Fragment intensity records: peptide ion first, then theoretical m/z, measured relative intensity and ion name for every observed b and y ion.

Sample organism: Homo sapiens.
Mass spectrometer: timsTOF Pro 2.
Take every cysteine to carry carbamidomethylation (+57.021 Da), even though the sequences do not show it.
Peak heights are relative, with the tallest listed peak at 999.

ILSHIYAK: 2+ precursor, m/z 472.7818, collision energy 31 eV
314.21 592 b3
381.21 688 y3
451.27 637 b4
494.30 525 y4
564.35 859 b5
631.36 629 y5
718.39 999 y6
831.47 207 y7

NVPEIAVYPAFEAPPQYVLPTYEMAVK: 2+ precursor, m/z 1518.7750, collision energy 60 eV
553.30 424 b5
624.34 813 b6
723.40 539 b7
841.41 530 y7
886.47 999 b8
938.47 645 y8
1201.63 521 b11
1401.70 398 b13

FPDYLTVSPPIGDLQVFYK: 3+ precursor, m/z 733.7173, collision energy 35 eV
310.18 160 y2
360.16 335 b3
457.24 157 y3
523.22 184 b4
556.31 74 y4
590.32 427 y10++
636.30 350 b5
638.85 999 y11++
682.37 252 y12++
684.37 274 y5
737.35 350 b6
797.46 80 y6
836.42 141 b7
912.48 172 y7
920.50 249 y16++
923.45 326 b8
969.50 624 y8
1020.50 111 b9
1082.59 357 y9
1179.64 188 y10
1276.69 188 y11

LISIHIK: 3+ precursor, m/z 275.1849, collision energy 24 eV
199.13 35 y3++
260.20 359 y2
299.19 366 y5++
397.26 999 y3
510.34 366 y4
597.37 262 y5

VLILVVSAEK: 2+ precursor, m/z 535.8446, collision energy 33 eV
213.16 284 b2
276.16 382 y2
326.24 187 b3
347.19 650 y3
434.22 646 y4
439.33 235 b4
533.29 394 y5
632.36 837 y6
745.45 999 y7
858.53 723 y8
971.61 374 y9

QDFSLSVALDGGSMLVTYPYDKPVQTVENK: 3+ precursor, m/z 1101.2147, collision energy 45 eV
391.16 999 b3
591.28 348 b5
678.31 500 b6
709.37 733 y12++
718.37 288 y6
777.38 418 b7
848.41 386 b8
890.96 532 y15++
961.50 310 b9
1171.07 402 y21++
1227.61 543 y22++
1263.13 277 y23++
1456.72 418 b27++

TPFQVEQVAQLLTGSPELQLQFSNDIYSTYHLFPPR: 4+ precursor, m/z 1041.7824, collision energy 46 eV
928.95 999 y15++
929.47 734 b8
929.50 290 y7
1000.51 623 b9
1241.65 282 b11
1283.14 546 y21++
1326.66 683 y22++

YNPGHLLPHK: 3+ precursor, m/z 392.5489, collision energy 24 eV
381.22 446 y3
401.24 999 y7++
494.31 578 y4
506.79 818 y9++
607.39 801 y5
744.45 173 y6
801.47 982 y7

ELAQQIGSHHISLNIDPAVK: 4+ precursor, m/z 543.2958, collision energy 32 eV
243.13 271 b2
246.18 397 y2
314.17 713 b3
317.22 472 y3
414.27 999 y4
442.23 422 b4
529.30 336 y5
551.28 683 b10++
570.29 391 b5
603.85 437 y11++
607.82 457 b11++
642.38 407 y6
651.33 156 b12++
672.38 587 y12++
683.37 432 b6
707.88 462 b13++
740.39 196 b7
744.40 693 y14++
756.43 387 y7
800.94 537 y15++
864.97 578 y16++
869.51 422 y8
878.95 422 b16++
956.54 613 y9
964.48 367 b9
1069.63 231 y10
1206.68 326 y11

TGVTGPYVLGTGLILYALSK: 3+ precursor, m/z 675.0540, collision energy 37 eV
347.23 416 y3
416.21 366 b5
418.27 455 y4
513.27 350 b6
581.33 472 y5
676.33 316 b7
694.41 999 y6
775.40 383 b8
807.50 383 y7
888.48 172 b9
920.58 611 y8
945.50 361 b10
977.60 328 y9
1046.55 111 b11
1078.65 450 y10
1103.57 400 b12
1135.67 305 y11
1216.66 305 b13
1248.76 694 y12

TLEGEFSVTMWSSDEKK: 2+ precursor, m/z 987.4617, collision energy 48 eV
519.28 596 y4
530.25 999 b5
693.34 693 y6
879.42 741 y7
1111.51 758 y9